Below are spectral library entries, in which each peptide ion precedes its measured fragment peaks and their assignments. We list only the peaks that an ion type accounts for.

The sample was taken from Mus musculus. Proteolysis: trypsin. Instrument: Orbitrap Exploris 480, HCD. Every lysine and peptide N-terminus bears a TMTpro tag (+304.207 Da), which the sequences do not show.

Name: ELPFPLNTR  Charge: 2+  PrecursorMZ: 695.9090
434.2585 ... 100 = b1, 175.1198 ... 99 = y1, 547.3437 ... 76 = b2, 957.5565 ... 76 = y8, 844.4718 ... 65 = y7, 583.3224 ... 60 = y5-NH3, 791.4665 ... 59 = b4, 600.3491 ... 42 = y5, 305.2152 ... 42 = whole tag, 120.0815 ... 37 = imm. F,
325.1881 ... 31 = int. PLN, 373.1844 ... 27 = y3-NH3, 406.2633 ... 26 = a1, 763.4714 ... 25 = a4, 158.0932 ... 20 = y1-NH3, 827.4439 ... 19 = y7-NH3, 426.2365 ... 18 = int. PLNT, 276.1678 ... 16 = y2, 112.0878 ... 16 = imm. R-NH3, 519.3489 ... 14 = a2,
390.2113 ... 13 = y3, 455.2675 ... 10 = int. LPFP, 342.1823 ... 9 = int. PFP, 940.5297 ... 9 = y8-NH3, 644.3975 ... 8 = b3
Certainty: secure, 99%

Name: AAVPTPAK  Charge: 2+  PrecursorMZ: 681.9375
447.2905 ... 100 = b2, 619.4132 ... 87 = y3, 546.3599 ... 75 = b3, 817.5151 ... 70 = y5, 376.2526 ... 41 = b1, 451.3216 ... 39 = y1, 305.2150 ... 22 = whole tag, 518.3646 ... 20 = a3, 744.4620 ... 12 = b5, 348.2573 ... 11 = a1,
720.4616 ... 9 = y4, 419.2947 ... 8 = a2, 522.3595 ... 6 = y2, 916.5842 ... 6 = y6, 799.5040 ... 6 = y5-H2O, 987.6215 ... 3 = y7, 199.1086 ... 3 = int. PT, 171.1135 ... 3 = int. AV, 181.0979 ... 2 = int. PT-H2O, 367.1989 ... 2 = int. PTPA,
716.4666 ... 2 = a5, 702.4512 ... 2 = y4-H2O
Certainty: secure, 99%

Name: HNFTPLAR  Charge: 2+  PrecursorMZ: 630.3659
175.1197 ... 100 = y1, 456.2947 ... 51 = y4, 818.4561 ... 43 = y7, 439.2678 ... 41 = y4-NH3, 442.2746 ... 38 = b1, 804.4380 ... 37 = b4, 393.7165 ... 34 = b4-H2O^2+, 402.7211 ... 31 = b4^2+, 110.0720 ... 29 = imm. H, 704.4119 ... 26 = y6,
556.3189 ... 26 = b2, 703.3898 ... 22 = b3, 414.2802 ... 19 = a1, 112.0875 ... 17 = imm. R-NH3, 801.4283 ... 16 = y7-NH3, 451.2482 ... 10 = b5^2+, 675.3936 ... 9 = a3, 158.0930 ... 8 = y1-NH3, 229.1306 ... 8 = y2-NH3, 282.1824 ... 8 = int. PLA,
305.2153 ... 7 = whole tag, 557.3442 ... 7 = y5, 246.1569 ... 7 = y2, 786.4271 ... 7 = b4-H2O, 901.4904 ... 6 = b5
Certainty: secure, 99%